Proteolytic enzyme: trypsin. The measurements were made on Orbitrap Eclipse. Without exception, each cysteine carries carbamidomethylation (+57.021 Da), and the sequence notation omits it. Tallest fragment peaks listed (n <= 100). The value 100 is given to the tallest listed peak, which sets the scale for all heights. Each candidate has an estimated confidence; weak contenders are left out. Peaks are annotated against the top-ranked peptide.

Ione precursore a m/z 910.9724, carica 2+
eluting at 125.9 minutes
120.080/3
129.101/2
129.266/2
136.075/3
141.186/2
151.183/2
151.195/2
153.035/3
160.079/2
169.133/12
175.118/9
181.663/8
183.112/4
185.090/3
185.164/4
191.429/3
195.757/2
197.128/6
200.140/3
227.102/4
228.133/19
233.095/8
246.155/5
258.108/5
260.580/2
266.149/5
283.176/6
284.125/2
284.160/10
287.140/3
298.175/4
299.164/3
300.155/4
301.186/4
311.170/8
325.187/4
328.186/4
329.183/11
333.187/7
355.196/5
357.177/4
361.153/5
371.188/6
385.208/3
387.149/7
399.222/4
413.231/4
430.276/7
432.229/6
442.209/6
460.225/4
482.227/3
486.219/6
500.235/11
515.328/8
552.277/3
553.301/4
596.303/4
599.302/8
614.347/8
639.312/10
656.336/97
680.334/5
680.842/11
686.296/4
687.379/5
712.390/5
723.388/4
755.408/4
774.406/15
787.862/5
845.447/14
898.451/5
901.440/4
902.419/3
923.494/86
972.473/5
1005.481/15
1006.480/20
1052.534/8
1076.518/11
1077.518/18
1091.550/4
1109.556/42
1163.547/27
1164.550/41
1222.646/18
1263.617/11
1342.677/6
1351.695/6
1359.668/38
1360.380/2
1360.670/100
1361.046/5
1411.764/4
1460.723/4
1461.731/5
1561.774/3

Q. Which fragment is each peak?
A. [(656.34, "y6"), (923.49, "y9"), (1109.56, "y11"), (1222.65, "y12"), (639.31, "y6-17"), (175.12, "y1"), (599.30, "b6"), (1052.53, "y10"), (333.19, "y3"), (387.15, "internal DAAE"), (1351.70, "y13"), (258.11, "internal DAA"), (246.16, "y2"), (712.39, "b7"), (898.45, "b9"), (755.41, "y7"), (328.19, "b3"), (357.18, "internal VDAA"), (185.16, "a2"), (399.22, "b4"), (300.16, "internal ELG"), (1091.55, "y11-18"), (482.23, "internal PPESA"), (385.21, "internal AAEL"), (284.13, "internal GEP")]

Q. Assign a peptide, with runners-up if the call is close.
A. IVDAAELGEPAVPPESAR, near certain, 99%
Probably co-isolated: AGVMTPVSACASGAEAIAR, charge 2, m/z 909.94; its peaks: b3 228.13, y4 430.28, b5 460.23, y7 687.38, y8 774.41, y9 845.45, y10 1005.48, y11 1076.52, y12 1163.55, y14 1359.67, y15 1460.72